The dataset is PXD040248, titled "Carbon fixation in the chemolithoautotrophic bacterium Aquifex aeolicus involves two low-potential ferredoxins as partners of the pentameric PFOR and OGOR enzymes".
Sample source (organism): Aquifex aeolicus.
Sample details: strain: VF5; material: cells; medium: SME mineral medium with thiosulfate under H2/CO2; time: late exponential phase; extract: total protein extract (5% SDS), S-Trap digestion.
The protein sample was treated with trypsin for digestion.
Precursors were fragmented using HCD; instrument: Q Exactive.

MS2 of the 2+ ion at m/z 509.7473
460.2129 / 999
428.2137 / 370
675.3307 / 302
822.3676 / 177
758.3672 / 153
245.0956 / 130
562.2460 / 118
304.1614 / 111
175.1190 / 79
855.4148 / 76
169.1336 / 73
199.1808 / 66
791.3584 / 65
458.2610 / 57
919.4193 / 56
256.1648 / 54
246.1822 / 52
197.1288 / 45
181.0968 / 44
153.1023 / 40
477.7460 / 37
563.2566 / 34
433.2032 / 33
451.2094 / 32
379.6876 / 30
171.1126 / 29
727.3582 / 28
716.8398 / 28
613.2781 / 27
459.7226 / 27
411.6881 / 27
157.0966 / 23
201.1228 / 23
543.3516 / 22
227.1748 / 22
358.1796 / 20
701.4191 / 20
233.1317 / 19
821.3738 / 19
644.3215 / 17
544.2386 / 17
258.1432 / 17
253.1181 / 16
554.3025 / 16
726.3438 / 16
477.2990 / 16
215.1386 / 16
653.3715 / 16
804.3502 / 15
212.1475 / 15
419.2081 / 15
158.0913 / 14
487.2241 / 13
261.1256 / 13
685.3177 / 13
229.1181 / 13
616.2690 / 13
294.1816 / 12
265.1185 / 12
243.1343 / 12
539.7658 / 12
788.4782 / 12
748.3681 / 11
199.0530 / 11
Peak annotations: y1 (175.1190), y2 (304.1614), y3 (433.2032), y4 (562.2460), y5 (675.3307), y6 (822.3676), y6++ (411.6881), y7 (919.4193), y7++ (460.2129), b2 (197.1288), y1-NH3 (158.0913), y4-H2O (544.2386), y6-CH4SO (758.3672), y6-H2O (804.3502), y6-CH4SO++ (379.6876), y7-CH4SO (855.4148), y7-CH4SO++ (428.2137), y7-H2O++ (451.2094), a2 (169.1336), prec-CH4SO++ (477.7460), int. IE-CO (215.1386), int. M[Oxidation]I-CO (233.1317), int. IE (243.1343), int. PM[Oxidation] (245.0956), int. M[Oxidation]I (261.1256), int. PM[Oxidation]I (358.1796), int. PM[Oxidation]IE (487.2241), int. PM[Oxidation]IEE (616.2690)
Putative IDs:
  VPM[Oxidation]IEEER | 99%
Chemical formula: C42H71N11O16S
Calculated monoisotopic mass: 1017.4801 Da
Error: -0.0 ppm
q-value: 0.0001
Observed mass: 1017.480 Da
Order taken from the database: none